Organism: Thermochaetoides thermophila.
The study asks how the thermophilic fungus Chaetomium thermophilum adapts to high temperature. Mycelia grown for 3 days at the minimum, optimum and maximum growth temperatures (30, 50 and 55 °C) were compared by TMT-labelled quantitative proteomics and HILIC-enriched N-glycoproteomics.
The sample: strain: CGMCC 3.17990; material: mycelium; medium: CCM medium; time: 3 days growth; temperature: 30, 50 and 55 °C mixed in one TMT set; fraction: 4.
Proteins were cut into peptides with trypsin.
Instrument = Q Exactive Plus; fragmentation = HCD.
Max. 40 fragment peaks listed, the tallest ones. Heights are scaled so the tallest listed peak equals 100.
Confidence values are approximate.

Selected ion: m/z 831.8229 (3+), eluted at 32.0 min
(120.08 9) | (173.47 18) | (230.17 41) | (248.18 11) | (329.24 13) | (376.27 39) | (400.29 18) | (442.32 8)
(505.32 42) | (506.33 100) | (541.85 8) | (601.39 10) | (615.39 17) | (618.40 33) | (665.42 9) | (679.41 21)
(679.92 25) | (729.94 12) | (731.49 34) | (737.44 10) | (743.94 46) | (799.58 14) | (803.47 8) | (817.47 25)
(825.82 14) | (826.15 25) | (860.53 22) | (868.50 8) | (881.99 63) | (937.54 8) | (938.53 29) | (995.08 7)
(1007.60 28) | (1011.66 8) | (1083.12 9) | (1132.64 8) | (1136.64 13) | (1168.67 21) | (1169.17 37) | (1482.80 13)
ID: [TMT6plex]-VLK[TMT6plex]PDAFQEFELIEK[TMT6plex] (99%)
Modifications: a TMT 6/10/11-plex tag on the N-terminus, a TMT 6/10/11-plex tag on K3 and a TMT 6/10/11-plex tag on K15; Chemical formula: C109[13C]12H192N21[15N]3O31; Error: -1.2 ppm; Matched intensity: 82%; Bond coverage: 13 of 14; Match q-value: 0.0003; From protein: NADH-cytochrome b5 reductase (CTHT_0022690, G0S4G1); Location: 57-71; Neutral mass: 2492.447 Da
Peak assignments:
506.33 → b5++
881.99 → b11++
743.94 → b9++
505.32 → y2+
230.17 → cleaved tag
376.27 → y1+
731.49 → y4+
618.40 → y3+
938.53 → b12++
1007.60 → y6+
826.15 → p-NH3+++
817.47 → b10++
679.92 → b8++ isotope
860.53 → y5+
679.41 → b8++
400.29 → b3++
615.39 → b7++
825.82 → p-H2O+++
799.58 → b3+
329.24 → b1+
1136.64 → y7+
1482.80 → y10+
120.08 → F immonium
1083.12 → y14++
1011.66 → b5+
541.85 → b6++
442.32 → b2+
995.08 → b13++